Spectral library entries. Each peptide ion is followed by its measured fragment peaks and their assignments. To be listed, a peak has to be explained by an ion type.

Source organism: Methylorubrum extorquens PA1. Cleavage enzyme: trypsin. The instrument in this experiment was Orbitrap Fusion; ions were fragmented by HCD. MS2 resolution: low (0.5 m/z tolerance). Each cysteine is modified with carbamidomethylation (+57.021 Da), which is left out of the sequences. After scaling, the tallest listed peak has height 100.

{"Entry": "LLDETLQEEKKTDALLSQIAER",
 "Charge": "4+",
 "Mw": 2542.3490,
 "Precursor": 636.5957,
 "ms2": {"175.18": [15, "y1+"], "199.16": [100, "a2+"], "227.12": [37, "b2+"], "375.13": [66, "y3+"], "488.28": [66, "y4+"], "598.46": [14, "y5-H2O+"], "616.44": [37, "y5+"], "685.46": [15, "b6+"], "703.42": [78, "y6+"], "704.39": [26, "y6+ 13C"], "773.38": [74, "y20+++"], "808.19": [21, "b14++"], "811.17": [28, "y21+++"], "816.56": [41, "y7+"], "817.57": [19, "y7+ 13C"], "921.19": [14, "b16++ or y16-H2O++"], "986.74": [12, "y17++"], "1028.87": [25, "b18++"]}}
Confidence: 0.99

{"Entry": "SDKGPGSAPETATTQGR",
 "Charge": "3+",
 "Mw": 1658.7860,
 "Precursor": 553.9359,
 "ms2": {"232.02": [12, "y2+"], "341.88": [12, "b8-H2O++"], "360.11": [25, "y3+"], "370.21": [17, "b4-H2O+"], "399.13": [12, "b9++"], "461.21": [44, "y4+"], "471.85": [100, "y9-H2O++"], "480.79": [84, "y9++"], "505.23": [12, "b11-H2O++"], "548.21": [13, "prec-H2O+++"], "549.89": [13, "b12++"], "562.29": [99, "y5+"], "563.25": [19, "y5+ 13C"], "611.26": [14, "b7-H2O+"], "633.33": [49, "y6+"], "700.39": [59, "b8+"], "701.51": [14, "b8+ 13C"], "716.36": [11, "y7-H2O+"], "734.50": [71, "y7+"], "735.40": [14, "y7+ 13C"], "863.46": [25, "y8+"], "926.49": [11, "b10+"], "960.58": [22, "y9+"]}}
Confidence: 0.99

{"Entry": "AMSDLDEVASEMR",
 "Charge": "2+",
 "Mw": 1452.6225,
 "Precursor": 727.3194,
 "ms2": {"175.14": [38, "y1+ or a2+"], "185.18": [8, "b2-H2O+"], "203.06": [14, "b2+"], "306.08": [16, "y2+"], "387.23": [14, "b4-H2O+"], "522.37": [14, "y4+"], "593.32": [33, "y5+"], "675.43": [8, "y6-NH3+"], "692.37": [15, "y6+"], "718.50": [100, "prec-H2O++"], "821.40": [17, "y7+"], "936.45": [33, "y8+"], "937.49": [10, "y8+ 13C"], "1251.72": [21, "y11+"]}}
Confidence: 0.99

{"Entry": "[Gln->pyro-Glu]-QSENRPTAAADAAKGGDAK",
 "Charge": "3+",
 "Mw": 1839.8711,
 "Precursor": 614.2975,
 "ms2": {"129.14": [35, "y1-H2O+"], "147.11": [12, "y1+"], "200.10": [13, "y2-H2O+"], "218.15": [65, "y2+"], "359.22": [14, "y8++"], "416.80": [7, "y9++"], "429.17": [8, "y5-H2O+"], "447.23": [15, "y5+"], "452.39": [5, "y10++"], "469.76": [10, "b9++"], "575.35": [8, "y6+"], "598.14": [11, "b12++ or b5+"], "608.43": [8, "prec-H2O+++"], "646.37": [10, "y7+"], "717.59": [9, "b15-H2O++ or y8+"], "778.50": [6, "b7-H2O+"], "796.39": [7, "b7+"], "812.67": [100, "b17++"], "832.53": [6, "y9+"], "867.43": [14, "b8+"], "868.50": [8, "b8+ 13C"], "903.56": [5, "y10+"], "938.52": [14, "b9+"], "939.49": [8, "b9+ 13C"], "1009.52": [6, "b10+"], "1124.54": [13, "b11+"], "1125.56": [12, "b11+ 13C"], "1195.56": [8, "b12+"], "1196.65": [5, "b12+ 13C"], "1266.56": [14, "b13+"]}}
Confidence: 0.99

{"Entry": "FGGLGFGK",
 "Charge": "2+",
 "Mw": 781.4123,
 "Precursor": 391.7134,
 "ms2": {"129.13": [32, "y1-H2O+"], "147.17": [16, "y1+"], "177.06": [42, "a2+"], "186.20": [19, "y2-H2O+"], "204.15": [76, "y2+"], "351.28": [30, "y3+"], "408.23": [70, "y4+"], "409.24": [13, "y4+ 13C"], "432.24": [12, "b5+"], "521.32": [25, "y5+"], "578.30": [35, "y6+"], "635.40": [100, "y7+"]}}
Confidence: 0.99